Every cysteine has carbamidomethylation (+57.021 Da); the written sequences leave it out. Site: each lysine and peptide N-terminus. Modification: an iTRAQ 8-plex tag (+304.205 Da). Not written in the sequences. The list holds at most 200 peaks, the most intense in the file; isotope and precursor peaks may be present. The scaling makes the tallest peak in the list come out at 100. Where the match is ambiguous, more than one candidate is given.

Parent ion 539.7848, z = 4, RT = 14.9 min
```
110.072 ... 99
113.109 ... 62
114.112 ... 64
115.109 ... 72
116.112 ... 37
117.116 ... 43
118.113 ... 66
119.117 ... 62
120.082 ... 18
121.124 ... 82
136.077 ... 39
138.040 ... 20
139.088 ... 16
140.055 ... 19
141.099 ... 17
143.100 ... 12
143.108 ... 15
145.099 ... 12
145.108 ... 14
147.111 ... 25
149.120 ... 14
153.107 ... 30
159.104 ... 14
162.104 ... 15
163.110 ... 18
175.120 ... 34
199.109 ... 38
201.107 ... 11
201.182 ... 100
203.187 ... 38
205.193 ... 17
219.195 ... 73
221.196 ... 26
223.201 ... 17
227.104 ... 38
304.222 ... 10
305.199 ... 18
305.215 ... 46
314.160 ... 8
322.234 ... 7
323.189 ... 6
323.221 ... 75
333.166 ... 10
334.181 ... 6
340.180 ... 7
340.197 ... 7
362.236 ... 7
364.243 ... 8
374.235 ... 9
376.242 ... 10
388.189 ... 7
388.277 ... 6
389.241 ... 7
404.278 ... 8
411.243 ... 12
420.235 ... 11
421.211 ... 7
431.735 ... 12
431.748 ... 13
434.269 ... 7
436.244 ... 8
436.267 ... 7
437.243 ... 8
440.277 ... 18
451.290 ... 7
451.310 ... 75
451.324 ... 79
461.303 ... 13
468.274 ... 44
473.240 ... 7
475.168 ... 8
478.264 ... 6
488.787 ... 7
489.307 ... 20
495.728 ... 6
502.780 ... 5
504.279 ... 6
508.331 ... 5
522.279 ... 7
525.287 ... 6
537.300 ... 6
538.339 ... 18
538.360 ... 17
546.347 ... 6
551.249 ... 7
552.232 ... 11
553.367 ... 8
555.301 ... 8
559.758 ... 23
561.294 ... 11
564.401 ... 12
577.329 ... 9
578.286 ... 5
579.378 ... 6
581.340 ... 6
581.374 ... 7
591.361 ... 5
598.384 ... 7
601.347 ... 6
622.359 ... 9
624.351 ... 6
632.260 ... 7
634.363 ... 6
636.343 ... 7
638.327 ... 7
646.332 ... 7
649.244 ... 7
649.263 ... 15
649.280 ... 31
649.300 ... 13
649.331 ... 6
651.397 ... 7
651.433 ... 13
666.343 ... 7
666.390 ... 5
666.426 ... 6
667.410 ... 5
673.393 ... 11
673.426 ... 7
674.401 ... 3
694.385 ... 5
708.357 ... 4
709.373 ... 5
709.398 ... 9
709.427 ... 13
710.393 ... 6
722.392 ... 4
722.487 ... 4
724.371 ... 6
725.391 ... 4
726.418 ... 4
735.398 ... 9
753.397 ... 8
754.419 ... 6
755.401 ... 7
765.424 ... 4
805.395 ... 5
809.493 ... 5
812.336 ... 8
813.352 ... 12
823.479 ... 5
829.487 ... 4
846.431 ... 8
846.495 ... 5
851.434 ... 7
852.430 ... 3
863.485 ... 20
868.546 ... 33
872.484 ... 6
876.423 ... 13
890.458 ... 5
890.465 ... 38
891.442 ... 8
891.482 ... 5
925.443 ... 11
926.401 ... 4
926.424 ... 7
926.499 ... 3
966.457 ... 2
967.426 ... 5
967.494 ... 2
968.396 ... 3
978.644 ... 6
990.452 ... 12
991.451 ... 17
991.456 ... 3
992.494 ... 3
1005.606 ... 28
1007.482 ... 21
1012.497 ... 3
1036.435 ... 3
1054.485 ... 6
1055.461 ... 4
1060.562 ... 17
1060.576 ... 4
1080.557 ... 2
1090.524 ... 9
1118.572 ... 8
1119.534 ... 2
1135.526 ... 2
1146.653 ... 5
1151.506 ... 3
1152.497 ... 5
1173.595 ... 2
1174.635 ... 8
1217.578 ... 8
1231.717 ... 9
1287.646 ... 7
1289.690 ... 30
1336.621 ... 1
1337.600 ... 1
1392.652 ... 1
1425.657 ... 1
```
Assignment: MKHPELYPMMDR, probability 99%
Formula: C81[13C]14H154N24[15N]2O24S3; Precursor error: -4.7 ppm; Backbone bonds with an ion: 8 of 11; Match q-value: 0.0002; Protein match: Patatin (Ahy_Scaffold1g107416, A0A444WVN5); Residues: 229-240; Observed mass: 2155.110 Da; Stretches of unproven order: M1-K2, M9-D11
Fragment matches:
175.120 → y1
552.232 → y4
649.280 → y5
812.336 → y6
925.443 → y7
1054.485 → y8
1151.506 → y9
868.546 → b2
1005.606 → b3
1231.717 → b5
411.243 → b5 3+
754.419 → b7 2+
632.260 → y5-NH3
110.072 → imm(H)
136.077 → imm(Y)
305.215 → intact tag
113.109 → tag reporter
114.112 → tag reporter
115.109 → tag reporter
116.112 → tag reporter
117.116 → tag reporter
118.113 → tag reporter
119.117 → tag reporter

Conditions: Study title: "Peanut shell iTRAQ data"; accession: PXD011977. The sample derives from Arachis hypogaea. The sample: run type: fraction series; material: shell; extract: high-pH reversed-phase peptide fraction; itraq channels: mixed treatment conditions. The peptides result from digestion with trypsin. The spectra were recorded on TripleTOF 5600.